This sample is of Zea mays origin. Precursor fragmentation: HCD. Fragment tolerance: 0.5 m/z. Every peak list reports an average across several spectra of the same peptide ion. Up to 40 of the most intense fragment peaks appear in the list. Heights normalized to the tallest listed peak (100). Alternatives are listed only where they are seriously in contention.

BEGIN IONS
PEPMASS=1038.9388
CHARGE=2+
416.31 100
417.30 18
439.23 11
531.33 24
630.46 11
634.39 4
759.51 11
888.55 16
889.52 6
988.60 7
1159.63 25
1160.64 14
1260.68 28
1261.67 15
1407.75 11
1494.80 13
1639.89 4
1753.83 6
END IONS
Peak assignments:
| m/z | ion |
|---|---|
| 416.31 | y4 |
| 531.33 | y5 |
| 630.46 | y6 |
| 759.51 | y7 |
| 888.55 | y8 |
| 1159.63 | y11 |
| 1260.68 | y12 |
| 1407.75 | y13 |
| 1494.80 | y14 |
| 1753.83 | y17 |
| 439.23 | b3 |
| 417.30 | y4 iso1 |
| 889.52 | y8 iso1 |
| 1160.64 | y11 iso1 |
| 1261.67 | y12 iso1 |
Call: YC(cam)DGSSFTGDVEEVDPATK
Posterior probability: 99%
Molecular formula: C87H129N21O36S; Monoisotopic mass: 2075.8630 Da; Backbone bonds with an ion: 11 of 18